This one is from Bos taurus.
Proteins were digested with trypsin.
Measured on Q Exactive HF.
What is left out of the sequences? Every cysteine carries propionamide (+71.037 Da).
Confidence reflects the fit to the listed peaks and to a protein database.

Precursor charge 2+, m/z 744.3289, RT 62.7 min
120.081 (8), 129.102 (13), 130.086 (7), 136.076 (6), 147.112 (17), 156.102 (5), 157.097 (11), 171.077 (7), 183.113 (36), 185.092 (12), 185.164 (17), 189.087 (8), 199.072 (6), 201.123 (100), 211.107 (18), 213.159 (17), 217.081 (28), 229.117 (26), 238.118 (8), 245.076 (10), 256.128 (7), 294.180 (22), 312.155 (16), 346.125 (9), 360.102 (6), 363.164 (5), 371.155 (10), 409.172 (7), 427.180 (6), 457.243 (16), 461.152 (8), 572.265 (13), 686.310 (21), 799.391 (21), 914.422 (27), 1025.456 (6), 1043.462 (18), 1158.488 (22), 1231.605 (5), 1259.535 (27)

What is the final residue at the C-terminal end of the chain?
Lysine (K).

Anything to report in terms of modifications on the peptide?
No.

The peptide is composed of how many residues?
12 amino acid residues.

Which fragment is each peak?
201.123 a2
217.081 int. TD
914.422 y7
1259.535 y10
229.117 b2
1158.488 y9
294.180 y2
686.310 y5
799.391 y6
1043.462 y8
211.107 b2-H2O
147.112 y1
312.155 b3-H2O
457.243 y3
572.265 y4
129.102 y1-H2O
245.076 int. DE
346.125 int. TDE
189.087 int. TD-CO
120.081 imm. F
461.152 int. TDED
130.086 y1-NH3
360.102 int. DED
136.076 imm. Y
1025.456 y8-H2O
199.072 int. TD-H2O
427.180 b4-H2O

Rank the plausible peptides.
EVTDEDLNDYFK
Certainty: 99%